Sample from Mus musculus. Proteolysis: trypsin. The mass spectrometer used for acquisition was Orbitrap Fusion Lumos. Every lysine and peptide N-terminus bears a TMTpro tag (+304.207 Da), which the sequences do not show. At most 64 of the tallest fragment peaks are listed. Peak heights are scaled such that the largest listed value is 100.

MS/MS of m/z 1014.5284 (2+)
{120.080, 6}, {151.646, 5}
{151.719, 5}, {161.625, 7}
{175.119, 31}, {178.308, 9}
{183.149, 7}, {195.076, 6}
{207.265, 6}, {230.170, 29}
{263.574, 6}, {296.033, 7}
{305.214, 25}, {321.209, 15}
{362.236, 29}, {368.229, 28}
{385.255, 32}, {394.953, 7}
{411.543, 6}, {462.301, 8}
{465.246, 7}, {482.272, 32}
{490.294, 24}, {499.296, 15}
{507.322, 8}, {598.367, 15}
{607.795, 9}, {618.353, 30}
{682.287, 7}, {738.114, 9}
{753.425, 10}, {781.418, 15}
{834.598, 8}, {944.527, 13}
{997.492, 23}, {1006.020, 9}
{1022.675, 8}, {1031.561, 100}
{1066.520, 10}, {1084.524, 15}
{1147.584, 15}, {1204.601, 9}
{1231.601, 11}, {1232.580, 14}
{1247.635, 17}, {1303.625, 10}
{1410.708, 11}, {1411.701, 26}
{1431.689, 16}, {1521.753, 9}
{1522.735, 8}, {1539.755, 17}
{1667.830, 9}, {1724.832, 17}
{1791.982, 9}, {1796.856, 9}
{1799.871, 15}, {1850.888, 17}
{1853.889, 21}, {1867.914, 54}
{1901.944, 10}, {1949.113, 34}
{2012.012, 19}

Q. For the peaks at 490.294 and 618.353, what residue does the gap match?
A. Measured gap 128.059 versus residue mass 128.059: a match to glutamine (Q).

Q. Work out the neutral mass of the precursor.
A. 2027.042 Da, the result of (m/z minus 1.00728) times 2.

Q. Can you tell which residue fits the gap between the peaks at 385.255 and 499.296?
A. That is a gap of 114.041, so it matches asparagine (N) (residue mass 114.043).

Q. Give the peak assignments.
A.
y1 +R: 175.119
y3 +PL: 385.255
y4 +N: 499.296
y5 +V: 598.367
y8 +FAQ: 944.527
y9 +S: 1031.561
y11 +TD: 1247.635
y12 +Y: 1410.708
b1 +G: 362.236
b2 +Q: 490.294
b3 +Q: 618.353
b4 +Y: 781.418
b6 +TD: 997.492
b7 +S: 1084.524
b8 +F: 1231.601
y3-NH3: 368.229
y4-NH3: 482.272
b7-H2O: 1066.520
a2: 462.301
a4: 753.425
parent-NH3²⁺: 1006.020
immonium F: 120.080
intact tag: 305.214

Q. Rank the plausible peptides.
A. GQQYTDSFAQVNPLR
Estimated probability: 99%

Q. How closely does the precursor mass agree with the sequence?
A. The error is +1.3 ppm relative to the theoretical m/z of 1014.5271.

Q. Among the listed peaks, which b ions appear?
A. b1, b2, b3, b4, b6, b7 and b8.

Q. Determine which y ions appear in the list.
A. y1, y3, y4, y5, y8, y9, y11 and y12.